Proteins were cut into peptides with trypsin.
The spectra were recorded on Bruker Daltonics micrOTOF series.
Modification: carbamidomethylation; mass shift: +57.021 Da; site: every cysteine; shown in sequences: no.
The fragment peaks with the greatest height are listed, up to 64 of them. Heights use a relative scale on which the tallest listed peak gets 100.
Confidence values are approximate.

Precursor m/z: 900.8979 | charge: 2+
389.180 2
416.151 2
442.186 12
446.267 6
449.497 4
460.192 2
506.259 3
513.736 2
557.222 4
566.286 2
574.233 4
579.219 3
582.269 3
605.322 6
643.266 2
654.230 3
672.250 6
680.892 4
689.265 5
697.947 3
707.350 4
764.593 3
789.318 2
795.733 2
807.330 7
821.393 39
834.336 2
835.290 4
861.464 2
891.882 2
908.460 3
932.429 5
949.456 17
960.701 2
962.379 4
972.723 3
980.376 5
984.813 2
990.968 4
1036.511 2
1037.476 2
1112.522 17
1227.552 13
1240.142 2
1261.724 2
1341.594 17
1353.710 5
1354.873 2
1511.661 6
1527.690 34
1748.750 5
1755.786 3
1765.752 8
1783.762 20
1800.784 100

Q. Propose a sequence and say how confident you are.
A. WSWNDYQGGTCWLK
Assignment confidence: 99%

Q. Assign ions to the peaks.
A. 707.350 is y5 | 821.393 is y7 +GG | 949.456 is y8 +Q | 1112.522 is y9 +Y | 1227.552 is y10 +D | 1341.594 is y11 +N | 1527.690 is y12 +W | 460.192 is b3 +WSW | 574.233 is b4 +N | 689.265 is b5 +D | 980.376 is b7 +YQ | 932.429 is y8-17 | 442.186 is b3-18 | 557.222 is b4-17 | 672.250 is b5-17 | 834.336 is b6-18 | 835.290 is b6-17 | 962.379 is b7-18 | 891.882 is parent-18(2+) | 1800.784 is parent | 579.219 is internal WNDY

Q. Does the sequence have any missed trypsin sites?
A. Count: 0.